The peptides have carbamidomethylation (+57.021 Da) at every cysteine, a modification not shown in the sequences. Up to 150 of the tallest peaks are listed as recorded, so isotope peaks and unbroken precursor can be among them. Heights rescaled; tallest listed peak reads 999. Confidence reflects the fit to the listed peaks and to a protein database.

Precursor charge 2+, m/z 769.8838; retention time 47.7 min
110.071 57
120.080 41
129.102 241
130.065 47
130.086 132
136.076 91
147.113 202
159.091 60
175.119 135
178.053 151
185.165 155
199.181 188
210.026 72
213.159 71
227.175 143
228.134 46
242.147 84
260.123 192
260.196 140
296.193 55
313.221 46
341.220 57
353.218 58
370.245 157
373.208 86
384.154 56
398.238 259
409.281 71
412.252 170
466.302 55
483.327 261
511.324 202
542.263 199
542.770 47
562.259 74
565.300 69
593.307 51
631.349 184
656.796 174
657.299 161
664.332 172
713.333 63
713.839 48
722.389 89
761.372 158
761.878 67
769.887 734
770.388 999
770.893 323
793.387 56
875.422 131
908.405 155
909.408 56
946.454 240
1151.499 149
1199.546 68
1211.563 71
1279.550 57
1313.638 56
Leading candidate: LLNDHAEDGWQLK
Probability: 0.99
Elemental formula: C68H103N19O22; Precursor mass error: +0.4 ppm; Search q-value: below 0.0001; Protein match: DUF4177 domain-containing protein (RAM_10370, A0A9R0NTX1); Protein positions: 28-40; Taxon: Amycolatopsis mediterranei; Precursor neutral mass: 1537.753 Da; Order taken from the database: G9-W10
Identified fragments: 147.113 [y1] | 260.196 [y2] | 631.349 [y5] | 875.422 [y7] | 946.454 [y8] | 542.263 [y9++] | 656.796 [y11++] | 713.333 [y12++] | 227.175 [b2] | 341.220 [b3] | 593.307 [b5] | 664.332 [b6] | 793.387 [b7] | 908.405 [b8] | 1151.499 [b10] | 1279.550 [b11] | 129.102 [y1-H2O] | 130.086 [y1-NH3] | 370.245 [y3-H2O] | 199.181 [a2] | 313.221 [a3] | 761.372 [parent-NH3++] | 228.134 [int LN] | 242.147 [int QL] | 110.071 [immonium H] | 159.091 [immonium W] | 542.770 [y9++ 13C] | 657.299 [y11++ 13C] | 713.839 [y12++ 13C] | 761.878 [parent-NH3++ 13C] | 909.408 [b8 13C]

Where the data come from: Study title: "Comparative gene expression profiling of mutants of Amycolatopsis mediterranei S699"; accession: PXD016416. The sample originates from Amycolatopsis mediterranei S699. Conditions of this sample: material: cells. The peptides result from digestion with trypsin. Note that the instrument was Q Exactive.